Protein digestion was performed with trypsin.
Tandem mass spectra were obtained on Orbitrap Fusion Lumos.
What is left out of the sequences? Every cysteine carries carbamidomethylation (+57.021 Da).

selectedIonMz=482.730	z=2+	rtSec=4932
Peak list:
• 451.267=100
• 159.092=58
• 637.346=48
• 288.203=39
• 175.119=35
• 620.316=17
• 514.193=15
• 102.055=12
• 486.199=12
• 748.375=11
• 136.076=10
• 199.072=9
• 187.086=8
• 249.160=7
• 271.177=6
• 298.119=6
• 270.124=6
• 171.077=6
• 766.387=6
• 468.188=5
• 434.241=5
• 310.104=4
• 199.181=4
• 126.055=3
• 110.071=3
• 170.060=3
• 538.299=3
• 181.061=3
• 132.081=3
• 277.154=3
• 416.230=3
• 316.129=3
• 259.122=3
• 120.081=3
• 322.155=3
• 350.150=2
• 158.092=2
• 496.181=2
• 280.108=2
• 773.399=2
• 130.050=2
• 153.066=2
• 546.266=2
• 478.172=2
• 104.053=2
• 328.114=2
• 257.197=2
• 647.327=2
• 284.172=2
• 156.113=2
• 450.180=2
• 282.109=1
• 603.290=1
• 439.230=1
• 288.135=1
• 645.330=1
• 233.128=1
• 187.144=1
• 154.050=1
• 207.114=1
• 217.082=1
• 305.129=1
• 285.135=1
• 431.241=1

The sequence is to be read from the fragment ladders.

The precursor has m/z 482.730 and charge 2+, which gives a neutral mass of 963.445 Da.

y-ion series, C-terminus onward, starting at 19.018 (water plus a proton):
y1 175.119: +156.101 = R
y2 288.203: +113.084 = L/I
y3 451.267: +163.064 = Y
y4 637.346: +186.079 = W
y5 766.387: +129.041 = E
Last y ion to MH+: 198.07 = a gap that this step does not resolve

b series read N-terminus first; origin at a proton (1.007):
b? 199.072: +198.065 = a gap that this step does not resolve
b? 328.114: +129.042 = E
b? 514.193: +186.079 = W
From the final b ion to the whole peptide (MH+ minus water): 432.25 = a gap that this step does not resolve

Combined: <198.065>EWYLR. These steps give only the mass of each gap. Each L may be isoleucine.

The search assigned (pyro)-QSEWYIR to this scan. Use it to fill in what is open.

(pyro)-QS accounts for the 198.065 gap (calc. 198.064).
The peptide's calculated mass is 963.445 Da.

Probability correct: 0.99
Peak annotations: 102.055 (immonium E) | 136.076 (immonium Y) | 158.092 (y1-NH3) | 159.092 (immonium W) | 171.077 (a2) | 175.119 (y1) | 181.061 (b2-H2O) | 199.072 (b2) | 217.082 (int(SE)) | 249.160 (int(YI-CO)) | 271.177 (y2-NH3) | 277.154 (int(YI)) | 288.135 (int(EW-CO)) | 288.203 (y2) | 298.119 (int(EW-H2O)) | 310.104 (b3-H2O) | 316.129 (int(EW)) | 322.155 (int(WY-CO)) | 328.114 (b3) | 350.150 (int(WY)) | 434.241 (y3-NH3) | 451.267 (y3) | 486.199 (a4) | 496.181 (b4-H2O) | 514.193 (b4) | 620.316 (y4-NH3) | 637.346 (y4) | 748.375 (y5-H2O) | 766.387 (y5)